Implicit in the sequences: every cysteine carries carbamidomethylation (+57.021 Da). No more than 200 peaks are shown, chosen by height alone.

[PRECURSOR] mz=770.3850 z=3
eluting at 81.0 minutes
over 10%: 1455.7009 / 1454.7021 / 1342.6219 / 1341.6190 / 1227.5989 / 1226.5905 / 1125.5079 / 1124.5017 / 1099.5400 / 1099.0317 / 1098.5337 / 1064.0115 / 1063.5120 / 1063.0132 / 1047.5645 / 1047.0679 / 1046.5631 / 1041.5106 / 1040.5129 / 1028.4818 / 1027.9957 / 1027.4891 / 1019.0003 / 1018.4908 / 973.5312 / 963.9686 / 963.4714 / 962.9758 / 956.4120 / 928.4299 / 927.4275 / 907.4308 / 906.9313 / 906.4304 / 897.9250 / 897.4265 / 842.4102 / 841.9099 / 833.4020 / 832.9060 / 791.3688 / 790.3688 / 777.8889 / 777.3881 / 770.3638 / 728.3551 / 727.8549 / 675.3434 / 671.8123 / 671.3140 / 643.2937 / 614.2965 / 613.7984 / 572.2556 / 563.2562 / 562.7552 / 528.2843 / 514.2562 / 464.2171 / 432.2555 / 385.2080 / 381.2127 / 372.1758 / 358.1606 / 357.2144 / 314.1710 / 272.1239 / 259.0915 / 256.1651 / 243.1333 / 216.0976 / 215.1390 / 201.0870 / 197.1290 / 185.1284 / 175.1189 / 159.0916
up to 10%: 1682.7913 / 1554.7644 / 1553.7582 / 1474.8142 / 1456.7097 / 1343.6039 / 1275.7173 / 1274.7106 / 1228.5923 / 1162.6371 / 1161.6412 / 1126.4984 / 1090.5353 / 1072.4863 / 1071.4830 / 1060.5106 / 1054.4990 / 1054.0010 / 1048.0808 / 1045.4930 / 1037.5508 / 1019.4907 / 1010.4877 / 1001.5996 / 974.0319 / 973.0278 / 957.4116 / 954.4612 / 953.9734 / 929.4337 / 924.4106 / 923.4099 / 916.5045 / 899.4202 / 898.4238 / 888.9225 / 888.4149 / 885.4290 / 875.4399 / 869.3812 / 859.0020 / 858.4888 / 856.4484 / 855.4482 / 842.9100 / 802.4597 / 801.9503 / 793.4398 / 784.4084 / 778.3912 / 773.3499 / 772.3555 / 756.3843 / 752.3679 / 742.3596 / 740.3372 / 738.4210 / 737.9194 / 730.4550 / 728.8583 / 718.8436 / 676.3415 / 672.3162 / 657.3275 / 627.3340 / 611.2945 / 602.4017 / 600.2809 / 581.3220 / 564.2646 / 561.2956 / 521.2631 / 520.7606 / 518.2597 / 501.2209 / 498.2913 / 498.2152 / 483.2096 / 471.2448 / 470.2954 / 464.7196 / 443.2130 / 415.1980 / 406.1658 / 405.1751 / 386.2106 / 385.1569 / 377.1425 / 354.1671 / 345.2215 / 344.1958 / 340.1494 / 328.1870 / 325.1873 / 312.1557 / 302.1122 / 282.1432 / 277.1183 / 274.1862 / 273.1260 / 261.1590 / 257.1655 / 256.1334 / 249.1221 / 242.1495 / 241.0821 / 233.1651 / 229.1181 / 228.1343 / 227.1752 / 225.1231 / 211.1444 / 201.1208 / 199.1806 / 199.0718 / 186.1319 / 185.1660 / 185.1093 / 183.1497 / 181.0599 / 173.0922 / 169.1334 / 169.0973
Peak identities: 175.12 is y1 +R | 274.19 is y2 +V | 345.22 is y3 +A | 432.26 is y4 +S | 561.30 is y5 +E | 675.34 is y6 +N | 790.37 is y7 +D | 927.43 is y8 +H | 464.22 is y8++ | 1040.51 is y9 +L | 520.76 is y9++ | 1226.59 is y10 +W | 613.80 is y10++ | 1341.62 is y11 +D | 671.31 is y11++ | 1454.70 is y12 +L | 727.85 is y12++ | 1553.76 is y13 +V | 777.39 is y13++ | 841.91 is y14++ +E | 906.43 is y15++ +E | 962.98 is y16++ +L | 1027.49 is y17++ +E | 1063.01 is y18++ +A | 1098.53 is y19++ +A | 185.13 is b2 +IA | 256.17 is b3 +A | 385.21 is b4 +E | 498.29 is b5 +L | 627.33 is b6 +E | 756.38 is b7 +E | 855.45 is b8 +V | 1018.49 is b18++ | 657.33 is y6-H2O | 772.36 is y7-H2O | 718.84 is y12-H2O++ | 832.91 is y14-H2O++ | 897.43 is y15-H2O++ | 953.97 is y16-H2O++ | 954.46 is y16-NH3++ | 1054.00 is y18-H2O++ | 357.21 is a4 | 470.30 is a5 | 173.09 is int(AE-CO) | 201.09 is int(AE) | 215.14 is int(EL-CO) | 225.12 is int(EL-H2O) | 229.12 is int(EV) | 241.08 is int(EE-H2O) | 243.13 is int(EL) | 259.09 is int(EE) | 272.12 is int(AAE) | 302.11 is int(DW) | 314.17 is int(AEL) | 328.19 is int(VLD) | 340.15 is int(EEV-H2O) | 354.17 is int(ELE-H2O) | 358.16 is int(EEV) | 372.18 is int(ELE) | 415.20 is int(LDW) | 443.21 is int(AELE) | 471.24 is int(LEEV) | 501.22 is int(ELEE) | 528.28 is int(LDWL) | 159.09 is Imm-W | 186.13 is b2 iso1 | 257.17 is b3 iso1 | 273.13 is int(AAE) iso1 | 386.21 is b4 iso1 | 464.72 is y8++ iso1 | 521.26 is y9++ iso1 | 614.30 is y10++ iso1 | 671.81 is y11++ iso1 | 672.32 is y11++ iso2 | 676.34 is y6 iso1 | 728.36 is y12++ iso1 | 728.86 is y12++ iso2 | 777.89 is y13++ iso1 | 778.39 is y13++ iso2 | 791.37 is y7 iso1 | 833.40 is y14-H2O++ iso1 | 842.41 is y14++ iso1 | 842.91 is y14++ iso2 | 856.45 is b8 iso1 | 897.93 is y15-H2O++ iso1 | 898.42 is y15-H2O++ iso2 | 906.93 is y15++ iso1 | 907.43 is y15++ iso2 | 928.43 is y8 iso1 | 929.43 is y8 iso2 | 963.47 is y16++ iso1 | 963.97 is y16++ iso2 | 1019.00 is b18++ iso1 | 1028.00 is y17++ iso1 | 1041.51 is y9 iso1 | 1054.50 is y18-H2O++ iso1 | 1063.51 is y18++ iso1 | 1064.01 is y18++ iso2 | 1099.03 is y19++ iso1 | 1099.54 is y19++ iso2 | 1227.60 is y10 iso1 | 1228.59 is y10 iso2 | 1342.62 is y11 iso1 | 1455.70 is y12 iso1 | 1456.71 is y12 iso2 | 1554.76 is y13 iso1
Leading candidate: IAAELEEVLDWLHDNESAVR
Assignment confidence: secure
Not ruled out: none in contention
Chemical formula: C101H157N27O35
Monoisotopic mass: 2308.1335 Da
Share of listed intensity explained: 76%
Species: Psylliodes chrysocephalus
Measured neutral mass: 2308.133 Da
Order not shown by the fragments: none

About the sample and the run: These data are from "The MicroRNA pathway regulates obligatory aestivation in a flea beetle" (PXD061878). Taxon: Psylliodes chrysocephalus. Experimental condition: material: whole body, adult females (pool of 4). Proteolysis was carried out with trypsin. Acquisition details: instrument Q Exactive, fragmentation HCD.